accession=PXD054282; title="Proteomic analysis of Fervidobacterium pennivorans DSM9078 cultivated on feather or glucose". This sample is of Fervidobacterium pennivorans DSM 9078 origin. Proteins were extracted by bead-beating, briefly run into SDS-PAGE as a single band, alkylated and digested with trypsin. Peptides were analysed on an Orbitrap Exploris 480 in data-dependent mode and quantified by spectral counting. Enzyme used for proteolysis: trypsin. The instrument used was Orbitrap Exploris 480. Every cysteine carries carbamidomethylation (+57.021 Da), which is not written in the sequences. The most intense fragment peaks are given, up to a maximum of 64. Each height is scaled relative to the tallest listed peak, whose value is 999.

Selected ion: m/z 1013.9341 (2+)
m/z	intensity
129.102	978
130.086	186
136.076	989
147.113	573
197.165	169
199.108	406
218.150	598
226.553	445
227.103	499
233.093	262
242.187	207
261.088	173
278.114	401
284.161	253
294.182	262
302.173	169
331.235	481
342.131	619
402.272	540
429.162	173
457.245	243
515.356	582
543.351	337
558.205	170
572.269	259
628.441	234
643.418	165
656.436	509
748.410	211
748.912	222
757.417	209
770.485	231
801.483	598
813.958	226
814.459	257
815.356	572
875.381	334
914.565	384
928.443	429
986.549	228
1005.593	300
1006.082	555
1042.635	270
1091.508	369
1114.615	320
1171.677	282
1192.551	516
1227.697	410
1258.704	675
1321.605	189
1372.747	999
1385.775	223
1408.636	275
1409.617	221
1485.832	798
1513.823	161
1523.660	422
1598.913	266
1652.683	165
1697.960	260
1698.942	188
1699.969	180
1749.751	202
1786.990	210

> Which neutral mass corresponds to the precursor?
2025.854 Da, the result of (m/z minus 1.00728) times 2.

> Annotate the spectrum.
- 147.113: y1
- 294.182: y2
- 457.245: y3
- 572.269: y4
- 815.356: y6
- 928.443: y7
- 1091.508: y8
- 1192.551: y9
- 1321.605: y10
- 1408.636: y11
- 1523.660: y12
- 1652.683: y13
- 1749.751: y14
- 875.381: y14++
- 278.114: b2
- 129.102: y1-H2O
- 130.086: y1-NH3
- 261.088: b2-NH3
- 342.131: int(PED)
- 429.162: int(PEDS)
- 558.205: int(PEDSE)
- 136.076: Y immonium

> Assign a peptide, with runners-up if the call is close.
YNPEDSETYINEDYFK (confidence 99%)

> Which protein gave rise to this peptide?
Maltose/maltodextrin transport system permease protein (Ferpe_0983, H9UC50), residues 198 to 213.